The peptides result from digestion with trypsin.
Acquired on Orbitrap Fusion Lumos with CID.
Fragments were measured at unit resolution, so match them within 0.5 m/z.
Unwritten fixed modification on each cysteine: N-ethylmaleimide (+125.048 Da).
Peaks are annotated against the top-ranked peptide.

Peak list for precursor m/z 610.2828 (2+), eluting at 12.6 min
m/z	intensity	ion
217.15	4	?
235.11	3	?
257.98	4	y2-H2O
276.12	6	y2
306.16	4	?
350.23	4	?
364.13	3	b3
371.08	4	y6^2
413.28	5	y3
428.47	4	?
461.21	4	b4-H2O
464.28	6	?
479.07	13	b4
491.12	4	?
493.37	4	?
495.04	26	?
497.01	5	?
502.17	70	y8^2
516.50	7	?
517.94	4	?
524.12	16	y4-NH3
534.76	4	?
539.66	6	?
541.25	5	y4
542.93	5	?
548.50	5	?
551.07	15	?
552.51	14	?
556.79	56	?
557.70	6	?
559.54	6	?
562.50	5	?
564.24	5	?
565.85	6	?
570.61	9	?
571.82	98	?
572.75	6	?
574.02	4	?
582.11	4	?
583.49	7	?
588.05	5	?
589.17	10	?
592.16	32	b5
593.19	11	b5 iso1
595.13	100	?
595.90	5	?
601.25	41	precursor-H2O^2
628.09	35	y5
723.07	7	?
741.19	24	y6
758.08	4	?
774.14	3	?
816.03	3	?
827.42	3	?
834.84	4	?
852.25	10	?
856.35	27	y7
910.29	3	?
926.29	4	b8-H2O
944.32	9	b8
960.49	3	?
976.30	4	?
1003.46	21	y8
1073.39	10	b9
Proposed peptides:
  TN(deam)FDLSQHEK: 98%
Molecular formula: C52H78N14O20; Calculated mass: 1218.5517 Da; Precursor mass error: -0.5 ppm; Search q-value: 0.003; Neutral mass: 1218.551 Da